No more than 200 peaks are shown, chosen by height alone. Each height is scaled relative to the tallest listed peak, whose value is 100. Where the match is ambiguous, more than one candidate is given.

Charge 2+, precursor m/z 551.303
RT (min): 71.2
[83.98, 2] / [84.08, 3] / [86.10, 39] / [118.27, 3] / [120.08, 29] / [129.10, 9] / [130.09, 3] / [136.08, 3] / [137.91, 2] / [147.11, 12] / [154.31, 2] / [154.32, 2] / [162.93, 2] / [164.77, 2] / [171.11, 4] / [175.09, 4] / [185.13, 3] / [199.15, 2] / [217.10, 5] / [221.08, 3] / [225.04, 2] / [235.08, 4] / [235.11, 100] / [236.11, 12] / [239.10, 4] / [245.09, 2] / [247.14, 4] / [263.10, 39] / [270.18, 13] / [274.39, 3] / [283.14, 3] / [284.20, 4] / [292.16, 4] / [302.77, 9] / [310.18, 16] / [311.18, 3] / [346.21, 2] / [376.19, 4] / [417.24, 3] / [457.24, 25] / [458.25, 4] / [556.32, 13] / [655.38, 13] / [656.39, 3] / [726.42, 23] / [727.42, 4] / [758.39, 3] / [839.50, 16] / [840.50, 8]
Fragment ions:
147.11,y1
310.18,y2
457.24,y3
556.32,y4
655.38,y5
726.42,y6
839.50,y7
263.10,b2
376.19,b3
129.10,y1-H2O
130.09,y1-NH3
292.16,y2-H2O
245.09,b2-H2O
235.11,a2
171.11,internal-AV
185.13,internal-LA
199.15,internal-VV
247.14,internal-VF
270.18,internal-AVV
284.20,internal-LAV
346.21,internal-VVF
84.08,K-NH3 immonium
86.10,L/I immonium
120.08,F immonium
136.08,Y immonium
236.11,a2 13C
311.18,y2 13C
458.25,y3 13C
727.42,y6 13C
840.50,y7 13C
Sequence: DFLAVVFYK
Confidence in the match: firm
Mods: none
Elemental formula: C56H80N10O13
Explained intensity: 87%
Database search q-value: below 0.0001
Protein match: Hulk, isoform F (hlk, E1JGY6)
Protein's organism: Drosophila melanogaster
Neutral mass: 1100.591 Da
Residues whose order the peaks leave open: D1-F2

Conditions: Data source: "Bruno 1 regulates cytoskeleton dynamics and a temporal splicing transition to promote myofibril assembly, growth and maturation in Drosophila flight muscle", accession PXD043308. Material from Drosophila melanogaster was analysed. Conditions of this sample: material: flight muscle. Proteins were cut into peptides with trypsin. Peptides were fragmented with HCD and the spectra were recorded on Q Exactive HF.